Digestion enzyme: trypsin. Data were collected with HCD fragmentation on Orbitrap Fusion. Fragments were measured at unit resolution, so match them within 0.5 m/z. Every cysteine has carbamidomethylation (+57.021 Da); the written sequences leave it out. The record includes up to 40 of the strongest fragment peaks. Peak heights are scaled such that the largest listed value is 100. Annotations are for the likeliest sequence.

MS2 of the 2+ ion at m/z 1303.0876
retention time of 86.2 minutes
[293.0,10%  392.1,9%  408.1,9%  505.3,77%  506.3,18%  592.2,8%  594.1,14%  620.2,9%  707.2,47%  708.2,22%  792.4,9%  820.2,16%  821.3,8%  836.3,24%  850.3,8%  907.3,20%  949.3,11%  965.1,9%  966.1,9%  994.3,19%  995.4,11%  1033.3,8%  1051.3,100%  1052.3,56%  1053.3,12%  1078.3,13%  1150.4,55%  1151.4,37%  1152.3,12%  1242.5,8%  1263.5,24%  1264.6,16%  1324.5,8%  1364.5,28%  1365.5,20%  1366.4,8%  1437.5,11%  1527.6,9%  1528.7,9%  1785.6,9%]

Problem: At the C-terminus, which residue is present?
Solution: Lysine, written K.

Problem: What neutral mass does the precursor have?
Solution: The expression (m/z − 1.00728) × 2 evaluates to 2604.161 Da.

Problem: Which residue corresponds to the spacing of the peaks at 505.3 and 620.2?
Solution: The interval measures 114.9 and matches aspartate (D), residue mass 115.0.

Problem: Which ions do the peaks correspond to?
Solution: 392.1 [b3] | 408.1 [y4] | 505.3 [y5] | 506.3 [y5 13C] | 620.2 [y6] | 707.2 [y7 or b6] | 820.2 [b7] | 821.3 [b7 13C] | 836.3 [y8] | 907.3 [y9] | 949.3 [b8] | 994.3 [y10] | 995.4 [y10 13C] | 1033.3 [y11-H2O] | 1051.3 [y11] | 1052.3 [y11 13C] | 1078.3 [b9] | 1150.4 [y12] | 1151.4 [y12 13C] | 1263.5 [y13] | 1264.6 [y13 13C] | 1324.5 [b11-H2O] | 1364.5 [y14] | 1365.5 [y14 13C] | 1437.5 [b12-H2O] | 1527.6 [y15] | 1528.7 [y15 13C] | 1785.6 [y17]

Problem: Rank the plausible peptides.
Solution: LDYEGEIEEYTIVGSAESDPSSSK [0.99]